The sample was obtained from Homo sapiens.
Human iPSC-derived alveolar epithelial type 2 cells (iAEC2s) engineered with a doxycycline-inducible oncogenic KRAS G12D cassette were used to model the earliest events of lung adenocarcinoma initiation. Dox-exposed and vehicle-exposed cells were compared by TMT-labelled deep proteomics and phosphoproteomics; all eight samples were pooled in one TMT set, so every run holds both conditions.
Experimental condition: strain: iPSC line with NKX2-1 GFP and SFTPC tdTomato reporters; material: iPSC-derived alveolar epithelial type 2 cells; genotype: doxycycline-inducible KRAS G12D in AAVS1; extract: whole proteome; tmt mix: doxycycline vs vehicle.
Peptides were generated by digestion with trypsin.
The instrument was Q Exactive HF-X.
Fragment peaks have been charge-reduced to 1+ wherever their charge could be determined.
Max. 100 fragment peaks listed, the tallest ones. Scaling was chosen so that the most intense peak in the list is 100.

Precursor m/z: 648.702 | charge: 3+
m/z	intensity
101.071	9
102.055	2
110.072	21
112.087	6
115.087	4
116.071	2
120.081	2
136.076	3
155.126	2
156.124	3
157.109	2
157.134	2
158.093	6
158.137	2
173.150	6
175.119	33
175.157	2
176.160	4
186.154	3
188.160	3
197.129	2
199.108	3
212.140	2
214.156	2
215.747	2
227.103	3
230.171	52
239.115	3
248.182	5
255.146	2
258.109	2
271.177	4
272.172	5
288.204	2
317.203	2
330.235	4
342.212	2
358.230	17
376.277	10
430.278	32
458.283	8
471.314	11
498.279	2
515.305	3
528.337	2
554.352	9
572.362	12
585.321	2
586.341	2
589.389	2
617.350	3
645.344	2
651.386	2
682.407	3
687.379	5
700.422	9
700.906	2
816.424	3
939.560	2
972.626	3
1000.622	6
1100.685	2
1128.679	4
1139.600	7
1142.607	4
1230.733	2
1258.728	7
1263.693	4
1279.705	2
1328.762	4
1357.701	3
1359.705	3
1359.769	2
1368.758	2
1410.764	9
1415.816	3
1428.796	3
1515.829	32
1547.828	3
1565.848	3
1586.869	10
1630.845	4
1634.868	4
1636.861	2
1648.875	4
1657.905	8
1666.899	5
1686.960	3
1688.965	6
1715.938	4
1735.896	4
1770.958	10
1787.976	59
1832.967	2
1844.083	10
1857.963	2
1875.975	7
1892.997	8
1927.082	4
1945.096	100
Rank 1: (+229.16)-K(+100.02)QGK(+229.16)QEAADAALR [strong, 90%]
Modifications: a TMT 6/10/11-plex tag on the N-terminus, succinylation on K1 and a TMT 6/10/11-plex tag on K4
Chemical formula: C77[13C]8H144N22[15N]2O27
Share of listed intensity explained: 26%
Backbone bonds with an ion: 9 of 12
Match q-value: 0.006
Protein's organism: Homo sapiens
Precursor neutral mass: 1943.084 Da
Annotated peaks:
m/z 175.12: y1
m/z 288.20: y2
m/z 430.28: y4
m/z 687.38: y7
m/z 816.42: y8
m/z 458.28: b1
m/z 586.34: b2
m/z 1000.62: b4
m/z 1128.68: b5
m/z 1328.76: b7
m/z 157.11: y1-H2O
m/z 158.09: y1-NH3
m/z 271.18: y2-NH3
m/z 342.21: y3-NH3
m/z 972.63: a4
m/z 1100.69: a5
m/z 101.07: immonium Q
m/z 102.06: immonium E
m/z 112.09: immonium R-NH3
m/z 230.17: cleaved tag